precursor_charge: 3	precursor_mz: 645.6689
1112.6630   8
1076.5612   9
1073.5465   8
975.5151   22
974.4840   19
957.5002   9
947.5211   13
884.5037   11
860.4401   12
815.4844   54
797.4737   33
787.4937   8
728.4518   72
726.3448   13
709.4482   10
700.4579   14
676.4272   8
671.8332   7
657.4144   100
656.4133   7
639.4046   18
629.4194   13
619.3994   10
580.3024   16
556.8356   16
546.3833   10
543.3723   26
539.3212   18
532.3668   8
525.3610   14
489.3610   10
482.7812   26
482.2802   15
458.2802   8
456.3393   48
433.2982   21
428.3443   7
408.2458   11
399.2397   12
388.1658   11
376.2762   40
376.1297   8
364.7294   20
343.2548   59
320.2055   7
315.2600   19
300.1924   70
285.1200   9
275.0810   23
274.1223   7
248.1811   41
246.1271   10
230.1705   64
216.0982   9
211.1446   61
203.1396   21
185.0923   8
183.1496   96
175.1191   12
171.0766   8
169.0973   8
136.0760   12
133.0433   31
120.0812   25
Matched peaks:
203.1396 y2 +LA
300.1924 y3 +P
343.2548 b1 +[TMT6plex]-I
456.3393 b2 +I
543.3723 b3 +S
657.4144 b4 +N
728.4518 b5 +A
815.4844 b6 +S
975.5151 b7 +C[Carbamidomethyl]
1076.5612 b8 +T
525.3610 b3-H2O
639.4046 b4-H2O
797.4737 b6-H2O
957.5002 b7-H2O
315.2600 a1
428.3443 a2
629.4194 a4
700.4579 a5
787.4937 a6
947.5211 a7
169.0973 int AP
183.1496 int PL-CO
211.1446 int PL
216.0982 int TN
246.1271 int C[Carbamidomethyl]L-CO
274.1223 int C[Carbamidomethyl]L
275.0810 int NC[Carbamidomethyl]
376.1297 int TNC[Carbamidomethyl]
388.1658 int NC[Carbamidomethyl]L
133.0433 Imm-C(cam)
230.1705 intact tag
What it could be:
1) [TMT6plex]-IISNASC[Carbamidomethyl]TTNC[Carbamidomethyl]LAPLA [99%]
PTMs: a TMT 6/10/11-plex tag on the N-terminus, carbamidomethylation on C7 and carbamidomethylation on C11; Chemical formula: C78[13C]4H140N21[15N]O27S2; Calculated monoisotopic mass: 1933.9804 Da; Precursor error: +2.3 ppm; Explained intensity: 67%; Bond coverage: 10 of 15; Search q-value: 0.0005; Protein match: Glyceraldehyde-3-phosphate dehydrogenase (GAPDH, P04406); Taxon: Homo sapiens; Precursor neutral mass: 1933.985 Da; Residues the ladder does not order: T9-A13, L15-A16

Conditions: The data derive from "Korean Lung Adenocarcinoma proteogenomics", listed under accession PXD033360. Sample origin: Homo sapiens. The proteins underwent trypsin digestion. The measurements used Q Exactive as the mass spectrometer and HCD for fragmentation.